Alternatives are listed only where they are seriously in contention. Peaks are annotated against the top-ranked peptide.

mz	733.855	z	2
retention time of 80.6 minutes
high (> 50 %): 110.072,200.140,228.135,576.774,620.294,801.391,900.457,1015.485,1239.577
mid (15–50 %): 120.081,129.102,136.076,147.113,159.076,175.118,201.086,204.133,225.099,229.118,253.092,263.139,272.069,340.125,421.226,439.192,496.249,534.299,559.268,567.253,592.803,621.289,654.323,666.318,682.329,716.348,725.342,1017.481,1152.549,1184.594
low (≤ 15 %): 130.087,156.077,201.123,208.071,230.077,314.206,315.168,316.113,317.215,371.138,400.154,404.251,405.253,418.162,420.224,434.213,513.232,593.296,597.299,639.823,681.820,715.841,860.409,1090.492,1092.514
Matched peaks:
ion	m/z
y1 +R	175.118
y4 +TYG	496.249
y5 +T	597.299
y6 +G	654.323
y7 +F	801.391
y8 +V	900.457
y9 +D	1015.485
y10 +H	1152.549
y10++	576.774
y11 +S	1239.577
y11++	620.294
b2 +NI	228.135
b3 +S	315.168
b5 +HD	567.253
b6 +V	666.318
b4-H2O	434.213
a2	200.140
prec-NH3++	725.342
GT internal	159.076
IS internal	201.123
SH internal	225.099
HD internal	253.092
SHD internal	340.125
SHDV internal	439.192
Imm-H	110.072
Imm-F	120.081
Imm-Y	136.076
Candidate: NISHDVFGTTYGR
Conf.: almost certain
Molecular formula: C64H95N19O21
Calculated mass: 1465.6950 Da
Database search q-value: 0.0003
Source protein: Ribosome production factor 2 homolog (RPF2, A0A1D5PVA3)
Taxon: Gallus gallus

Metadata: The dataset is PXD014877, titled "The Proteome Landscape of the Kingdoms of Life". Sample details: organism: Gallus gallus; fraction: high-pH fraction 7. The proteins underwent trypsin digestion. Measured on Q Exactive (HCD).